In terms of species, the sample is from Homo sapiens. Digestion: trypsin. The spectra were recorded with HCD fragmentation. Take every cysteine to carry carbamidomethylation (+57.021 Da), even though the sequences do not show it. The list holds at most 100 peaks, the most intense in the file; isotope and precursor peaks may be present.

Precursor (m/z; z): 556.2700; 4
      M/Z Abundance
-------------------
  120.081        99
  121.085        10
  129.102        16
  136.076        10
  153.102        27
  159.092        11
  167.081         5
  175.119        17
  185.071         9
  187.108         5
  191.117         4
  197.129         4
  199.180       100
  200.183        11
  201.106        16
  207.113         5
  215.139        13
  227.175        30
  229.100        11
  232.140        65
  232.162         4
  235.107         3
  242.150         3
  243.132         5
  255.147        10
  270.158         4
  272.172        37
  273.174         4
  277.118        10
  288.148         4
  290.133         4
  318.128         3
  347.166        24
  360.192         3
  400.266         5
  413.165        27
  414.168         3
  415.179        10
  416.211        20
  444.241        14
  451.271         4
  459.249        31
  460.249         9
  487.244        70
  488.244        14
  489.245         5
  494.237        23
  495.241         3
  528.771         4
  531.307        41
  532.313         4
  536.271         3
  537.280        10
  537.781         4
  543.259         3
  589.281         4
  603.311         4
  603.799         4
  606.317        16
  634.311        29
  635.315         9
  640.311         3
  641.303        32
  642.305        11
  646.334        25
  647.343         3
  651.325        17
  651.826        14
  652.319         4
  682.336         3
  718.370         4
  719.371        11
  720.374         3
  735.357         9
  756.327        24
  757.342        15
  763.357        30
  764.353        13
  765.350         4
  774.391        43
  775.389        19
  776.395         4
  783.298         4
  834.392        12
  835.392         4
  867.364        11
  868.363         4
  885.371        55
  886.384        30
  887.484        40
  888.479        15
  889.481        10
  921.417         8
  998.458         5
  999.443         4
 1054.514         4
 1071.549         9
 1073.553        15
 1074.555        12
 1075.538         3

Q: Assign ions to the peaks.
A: [(175.119, "y1+"), (272.172, "y2+"), (400.266, "y3+"), (531.307, "y4+"), (646.334, "y5+"), (774.391, "y6+"), (444.241, "y7++"), (1073.553, "y8+"), (537.280, "y8++"), (651.325, "y10++"), (288.148, "b2+"), (416.211, "b3+"), (487.244, "b4+"), (634.311, "b5+"), (763.357, "b6+"), (834.392, "b7+"), (921.417, "b8+"), (255.147, "y2-NH3+"), (528.771, "y8-NH3++"), (459.249, "a4+"), (606.317, "a5+"), (735.357, "a6+"), (201.106, "internal PM-CO"), (229.100, "internal PM"), (242.150, "internal LQ"), (277.118, "internal FE"), (290.133, "internal MW-CO"), (318.128, "internal MW"), (415.179, "internal PMW"), (543.259, "internal WLQD"), (120.081, "imm(F)"), (159.092, "imm(W)"), (121.085, "imm(F) isotope"), (273.174, "y2+ isotope"), (460.249, "a4+ isotope"), (488.244, "b4+ isotope"), (489.245, "b4+ 2nd isotope"), (532.313, "y4+ isotope"), (537.781, "y8++ isotope"), (635.315, "b5+ isotope"), (647.343, "y5+ isotope"), (651.826, "y10++ isotope"), (775.389, "y6+ isotope"), (776.395, "y6+ 2nd isotope"), (835.392, "b7+ isotope"), (1074.555, "y8+ isotope")]

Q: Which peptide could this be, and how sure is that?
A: RMQAFEASPMWLQDMKPR
Conf.: confident, 99%
Alternatives: none in contention

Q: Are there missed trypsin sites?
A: n = 1; after R1.

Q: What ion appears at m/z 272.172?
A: m/z 272.172, ion y2+, the last 2 residues (PR), charge 1+.

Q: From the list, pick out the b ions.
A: b2, b3, b4, b5, b6, b7 and b8.

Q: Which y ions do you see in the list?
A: y1, y2, y3, y4, y5, y6, y7, y8 and y10.